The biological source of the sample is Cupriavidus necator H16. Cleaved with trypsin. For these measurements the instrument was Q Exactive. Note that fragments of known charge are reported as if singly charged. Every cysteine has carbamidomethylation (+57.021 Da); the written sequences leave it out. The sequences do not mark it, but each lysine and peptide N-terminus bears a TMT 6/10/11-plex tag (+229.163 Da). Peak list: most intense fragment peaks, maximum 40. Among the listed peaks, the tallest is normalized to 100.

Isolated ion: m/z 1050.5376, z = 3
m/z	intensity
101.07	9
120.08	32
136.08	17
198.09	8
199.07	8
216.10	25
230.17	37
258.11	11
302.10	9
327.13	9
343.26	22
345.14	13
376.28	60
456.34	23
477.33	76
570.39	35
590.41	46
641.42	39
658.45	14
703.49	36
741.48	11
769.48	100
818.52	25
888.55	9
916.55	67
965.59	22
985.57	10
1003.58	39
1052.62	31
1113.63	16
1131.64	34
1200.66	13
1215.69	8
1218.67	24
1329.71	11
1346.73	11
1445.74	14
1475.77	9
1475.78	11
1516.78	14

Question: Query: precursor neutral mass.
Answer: 3148.591 Da, where the mass equals 3 times (m/z − 1.00728).

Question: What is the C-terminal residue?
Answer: Lysine [K].

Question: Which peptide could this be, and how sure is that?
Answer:
1. LINAQFSQSQESAADDYSFDLLTK 0.99

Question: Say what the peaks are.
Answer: b5 = 769.48, y2 = 477.33, b6 = 916.55, y1 = 376.28, y3 = 590.41, b4 = 641.42, b7 = 1003.58, whole tag = 230.17, y4 = 703.49, b3 = 570.39, b8 = 1131.64, immonium F = 120.08, y7 = 1052.62, SQ internal = 216.10, y5 = 818.52, b9 = 1218.67, b2 = 456.34, b1 = 343.26, y6 = 965.59, immonium Y = 136.08, b8-18 = 1113.63, y10 = 1445.74, y11 = 1516.78, SQE internal = 345.14, b9-18 = 1200.66, b10-17 = 1329.71, QE internal = 258.11, a5 = 741.48, b10 = 1346.73, b7-18 = 985.57, immonium Q = 101.07, SQE-18 internal = 327.13, a6 = 888.55, b11 = 1475.77, ADD internal = 302.10, SQ-18 internal = 198.09, y8 = 1215.69

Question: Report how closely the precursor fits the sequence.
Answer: The calculated m/z comes out at 1050.5396, for an error of -1.9 ppm.

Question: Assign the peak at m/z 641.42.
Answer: The ion b4 accounts for m/z 641.42: the first 4 residues (LINA), charge 1+.

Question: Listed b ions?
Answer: b1, b2, b3, b4, b5, b6, b7, b8, b9, b10 and b11.

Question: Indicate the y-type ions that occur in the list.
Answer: y1, y2, y3, y4, y5, y6, y7, y8, y10 and y11.